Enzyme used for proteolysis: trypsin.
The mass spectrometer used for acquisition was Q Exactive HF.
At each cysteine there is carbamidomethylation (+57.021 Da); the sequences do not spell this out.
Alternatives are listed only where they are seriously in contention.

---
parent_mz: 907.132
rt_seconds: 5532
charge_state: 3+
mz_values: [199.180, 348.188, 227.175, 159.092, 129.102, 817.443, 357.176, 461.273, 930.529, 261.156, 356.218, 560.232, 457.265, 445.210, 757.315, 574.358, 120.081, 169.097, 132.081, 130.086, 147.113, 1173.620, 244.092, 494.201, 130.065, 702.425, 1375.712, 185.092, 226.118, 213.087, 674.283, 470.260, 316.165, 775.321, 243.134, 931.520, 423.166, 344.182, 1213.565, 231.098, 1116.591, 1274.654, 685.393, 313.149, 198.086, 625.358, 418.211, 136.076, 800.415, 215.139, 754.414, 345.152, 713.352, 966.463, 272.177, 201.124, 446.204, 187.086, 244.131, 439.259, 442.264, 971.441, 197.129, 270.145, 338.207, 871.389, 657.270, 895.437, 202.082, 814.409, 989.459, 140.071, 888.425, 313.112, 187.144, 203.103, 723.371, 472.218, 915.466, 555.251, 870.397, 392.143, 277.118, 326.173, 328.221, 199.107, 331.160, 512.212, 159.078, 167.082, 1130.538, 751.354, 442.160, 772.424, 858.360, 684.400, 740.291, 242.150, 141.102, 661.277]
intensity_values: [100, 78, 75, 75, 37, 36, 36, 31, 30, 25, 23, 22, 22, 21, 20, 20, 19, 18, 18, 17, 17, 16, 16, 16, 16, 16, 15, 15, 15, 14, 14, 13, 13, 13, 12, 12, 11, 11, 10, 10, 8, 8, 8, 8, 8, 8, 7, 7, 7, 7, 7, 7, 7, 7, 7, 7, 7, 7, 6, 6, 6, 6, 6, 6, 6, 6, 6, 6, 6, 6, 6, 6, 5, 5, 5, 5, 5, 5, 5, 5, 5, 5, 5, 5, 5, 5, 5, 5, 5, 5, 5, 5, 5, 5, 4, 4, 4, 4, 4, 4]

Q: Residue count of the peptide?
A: Peptide length = 24 residues.

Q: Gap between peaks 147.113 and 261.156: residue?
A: The gap amounts to 114.043; the matching residue is asparagine (N) at residue mass 114.043.

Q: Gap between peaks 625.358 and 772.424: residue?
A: Subtraction gives 147.066, which matches the residue mass of phenylalanine (F) (147.068).

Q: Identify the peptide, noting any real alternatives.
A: LLETPAFEDNTITTGWLDQLISNK - confident

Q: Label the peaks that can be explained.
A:
- 120.081: F immonium
- 129.102: y1-18
- 130.086: y1-17
- 141.102: internal-PA-28
- 147.113: y1
- 159.078: internal-TG
- 159.092: W immonium
- 169.097: internal-PA
- 185.092: internal-TT-18
- 187.144: internal-TI-28
- 197.129: internal-TI-18
- 199.107: internal-TP
- 199.180: a2
- 201.124: internal-IS
- 202.082: internal-SN
- 203.103: internal-TT
- 213.087: internal-ET-18
- 215.139: internal-TI
- 227.175: b2
- 231.098: internal-ET
- 242.150: internal-QL
- 243.134: internal-LE
- 244.092: internal-DQ
- 244.131: y2-17
- 261.156: y2
- 270.145: internal-TPA
- 277.118: internal-FE
- 316.165: internal-PAF
- 326.173: internal-LET-18
- 328.221: a3
- 331.160: y3-17
- 338.207: b3-18
- 344.182: internal-LET
- 348.188: y3
- 356.218: b3
- 357.176: internal-LDQ
- 392.143: internal-FED
- 439.259: b4-18
- 442.264: internal-QLIS
- 445.210: internal-PAFE
- 446.204: internal-TTGW
- 457.265: b4
- 461.273: y4
- 470.260: internal-LDQL
- 472.218: internal-GWLD
- 560.232: internal-PAFED
- 574.358: y5
- 625.358: b6
- 674.283: internal-PAFEDN
- 684.400: y6-18
- 685.393: y6-17
- 754.414: b7-18
- 772.424: b7
- 800.415: y7-17
- 817.443: y7
- 930.529: y8
- 1130.538: b10
- 1173.620: y10
- 1213.565: b11-18
- 1375.712: y12

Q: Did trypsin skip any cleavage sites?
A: No missed sites.

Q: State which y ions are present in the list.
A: y1, y2, y3, y4, y5, y7, y8, y10 and y12.